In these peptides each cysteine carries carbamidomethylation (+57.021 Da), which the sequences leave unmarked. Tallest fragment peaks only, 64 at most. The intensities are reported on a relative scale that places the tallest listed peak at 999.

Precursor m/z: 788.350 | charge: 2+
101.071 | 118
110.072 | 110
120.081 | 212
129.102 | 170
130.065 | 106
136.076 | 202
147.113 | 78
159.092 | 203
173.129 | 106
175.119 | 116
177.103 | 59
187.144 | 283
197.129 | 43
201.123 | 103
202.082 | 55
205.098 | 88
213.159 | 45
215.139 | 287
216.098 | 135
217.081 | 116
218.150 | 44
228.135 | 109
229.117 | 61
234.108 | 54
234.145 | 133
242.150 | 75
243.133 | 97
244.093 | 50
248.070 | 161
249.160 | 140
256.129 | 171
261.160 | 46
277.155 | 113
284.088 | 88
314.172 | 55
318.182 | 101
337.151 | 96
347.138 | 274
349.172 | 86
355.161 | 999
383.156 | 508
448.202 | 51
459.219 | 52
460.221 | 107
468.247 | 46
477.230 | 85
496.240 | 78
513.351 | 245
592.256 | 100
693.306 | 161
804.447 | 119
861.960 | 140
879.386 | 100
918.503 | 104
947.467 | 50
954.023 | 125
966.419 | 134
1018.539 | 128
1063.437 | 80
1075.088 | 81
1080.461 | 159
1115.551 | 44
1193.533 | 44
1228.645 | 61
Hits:
1. GFLFVECGSMN[+0.9840]DAK: 0.25
2. GFLFVECGSMNDAK isolated at M+1: 0.15
Precursor neutral mass: 1574.685 Da
Fragment matches for the leading candidate:
101.071 | 118 = ?
110.072 | 110 = ?
120.081 | 212 = Imm-F
129.102 | 170 = y_1-H2O
130.065 | 106 = ?
136.076 | 202 = ?
147.113 | 78 = y_1
159.092 | 203 = ?
173.129 | 106 = ?
175.119 | 116 = ?
177.103 | 59 = a_2
187.144 | 283 = ?
197.129 | 43 = ?
201.123 | 103 = y_2-NH3
202.082 | 55 = ?
205.098 | 88 = b_2
213.159 | 45 = ?
215.139 | 287 = ?
216.098 | 135 = ?
217.081 | 116 = ?
218.150 | 44 = y_2
228.135 | 109 = ?
229.117 | 61 = ?
234.108 | 54 = ?
234.145 | 133 = ?
242.150 | 75 = ?
243.133 | 97 = ?
244.093 | 50 = ?
248.070 | 161 = ?
249.160 | 140 = ?
256.129 | 171 = ?
261.160 | 46 = ?
277.155 | 113 = ?
284.088 | 88 = ?
314.172 | 55 = ?
318.182 | 101 = b_3
337.151 | 96 = ?
347.138 | 274 = ?
349.172 | 86 = ?
355.161 | 999 = ?
383.156 | 508 = ?
448.202 | 51 = y_4
459.219 | 52 = ?
460.221 | 107 = ?
468.247 | 46 = ?
477.230 | 85 = ?
496.240 | 78 = ?
513.351 | 245 = ?
592.256 | 100 = ?
693.306 | 161 = ?
804.447 | 119 = ?
861.960 | 140 = ?
879.386 | 100 = ?
918.503 | 104 = ?
947.467 | 50 = ?
954.023 | 125 = ?
966.419 | 134 = ?
1018.539 | 128 = ?
1063.437 | 80 = ?
1075.088 | 81 = ?
1080.461 | 159 = ?
1115.551 | 44 = ?
1193.533 | 44 = ?
1228.645 | 61 = ?

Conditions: Species sampled: Saccharomyces cerevisiae. Yeast grown in YPD to OD600 1.0; bead-beater lysis; anti-FLAG or IgG bead pull-down of tagged bait; on-bead reduction, alkylation, trypsin digestion; C18 desalting; nanoLC (PepMap C18, 70 min gradient) on Q Exactive HF, DDA; Proteome Discoverer search with phosphosites. Experimental condition: material: affinity-purified protein complexes from cell lysate; medium: YPD rich medium; time: grown to OD600 1.0; extract: anti-FLAG or IgG bead affinity purification, on-bead trypsin digest. Protease for the digest: trypsin. Acquisition: HCD on Q Exactive HF.